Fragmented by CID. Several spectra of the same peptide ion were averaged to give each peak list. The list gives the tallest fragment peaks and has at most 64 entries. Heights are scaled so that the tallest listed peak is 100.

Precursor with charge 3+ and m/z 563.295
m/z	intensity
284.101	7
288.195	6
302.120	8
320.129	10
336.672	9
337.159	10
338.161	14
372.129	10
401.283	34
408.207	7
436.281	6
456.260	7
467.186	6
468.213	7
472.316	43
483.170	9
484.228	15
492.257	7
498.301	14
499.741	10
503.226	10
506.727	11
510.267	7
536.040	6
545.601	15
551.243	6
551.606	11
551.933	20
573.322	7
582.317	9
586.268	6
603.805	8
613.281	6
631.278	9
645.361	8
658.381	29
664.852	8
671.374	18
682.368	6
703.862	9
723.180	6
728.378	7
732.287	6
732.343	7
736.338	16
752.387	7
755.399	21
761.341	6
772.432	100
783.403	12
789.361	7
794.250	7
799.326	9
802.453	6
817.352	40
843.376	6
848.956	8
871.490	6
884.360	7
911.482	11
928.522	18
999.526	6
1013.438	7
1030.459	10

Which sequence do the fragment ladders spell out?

The precursor ion at m/z 563.295 carries charge 3+, so its neutral mass is 1686.863 Da.

y series from the C-terminal end, starting value H2O + H+ (19.018):
y2 288.195: +269.177 = a gap consistent with L/I + R
y3 401.283: +113.088 = L/I
y4 472.316: +71.033 = A
y5 658.381: +186.065 = W
y6 772.432: +114.051 = N
y7 871.490: +99.058 = V
y8 928.522: +57.032 = G
Remainder from the last y ion to MH+: 759.35 = a gap that this step does not resolve

b fragments, read from the N-terminus, starting with one proton (1.007):
b 337.159: +336.152 = a gap that this step does not resolve
b 484.228: +147.069 = F
b 631.278: +147.050 = F
b 817.352: +186.074 = a gap consistent with W, or A + D, or E + G
b 1030.459: +213.107 = a gap consistent with G + R, or N + V

b 631.278 plus y 928.522 differs from the neutral mass plus two protons by 129.08 = E

That gives <336.152>FFEGVNWAL<269.177>; these steps do not settle the rest. I and L are not distinguished.

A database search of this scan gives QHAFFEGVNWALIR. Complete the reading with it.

336.152 = QHA (calculated 336.155)
269.177 = IR (calculated 269.185)
The peptide's calculated mass is 1686.863 Da.

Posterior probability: 99%
Peaks accounted for:
  288.195 y2
  320.129 b3-NH3
  337.159 b3
  401.283 y3
  456.260 y8-NH3^2+
  467.186 b4-NH3
  472.316 y4
  484.228 b4
  503.226 internal-HAFF
  506.727 b9-H2O^2+
  613.281 b5-H2O
  631.278 b5
  658.381 y5
  755.399 y6-NH3
  772.432 y6
  789.361 a7
  799.326 b7-H2O
  817.352 b7
  871.490 y7
  911.482 y8-NH3
  928.522 y8
  1013.438 b9-NH3
  1030.459 b9